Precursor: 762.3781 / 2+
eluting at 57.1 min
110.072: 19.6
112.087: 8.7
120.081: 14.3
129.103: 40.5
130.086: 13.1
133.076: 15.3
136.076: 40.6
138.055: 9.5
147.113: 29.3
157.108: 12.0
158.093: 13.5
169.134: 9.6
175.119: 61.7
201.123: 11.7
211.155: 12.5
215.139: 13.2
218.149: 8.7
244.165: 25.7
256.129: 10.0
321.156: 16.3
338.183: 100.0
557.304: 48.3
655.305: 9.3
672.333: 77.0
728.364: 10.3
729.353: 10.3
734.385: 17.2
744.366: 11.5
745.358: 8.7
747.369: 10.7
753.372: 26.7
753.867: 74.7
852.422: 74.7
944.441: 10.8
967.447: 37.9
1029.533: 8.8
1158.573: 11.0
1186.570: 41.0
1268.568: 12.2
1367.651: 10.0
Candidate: RVSVDDGAGSIEYR
Estimated confidence: confident
Formula: C63H102N20O24; Precursor mass error: +2.7 ppm; Cleavages seen: 8 of 13; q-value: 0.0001; Species: Caenorhabditis elegans; Neutral mass: 1522.742 Da; Residues the ladder does not order: S3-D5, A8-S10, I11-E12
Peaks accounted for: 112.087 = imm. R-NH3 | 136.076 = imm. Y | 157.108 = y1-H2O | 158.093 = y1-NH3 | 175.119 = y1 | 201.123 = internal-SI | 321.156 = y2-NH3 | 338.183 = y2 | 557.304 = b5 | 655.305 = b6-NH3 | 672.333 = b6 | 729.353 = b7 | 753.372 = precursor-H2O++ | 753.867 = precursor-NH3++ | 852.422 = y8 | 944.441 = b10 | 967.447 = y9 | 1158.573 = a12 | 1186.570 = b12 | 1268.568 = y12 | 1367.651 = y13

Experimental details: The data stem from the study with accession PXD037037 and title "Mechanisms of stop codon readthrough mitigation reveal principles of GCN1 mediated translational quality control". Species listed for the study: Caenorhabditis elegans and Homo sapiens. The digest was prepared with trypsin. Instrument: Q Exactive HF; fragmentation: HCD.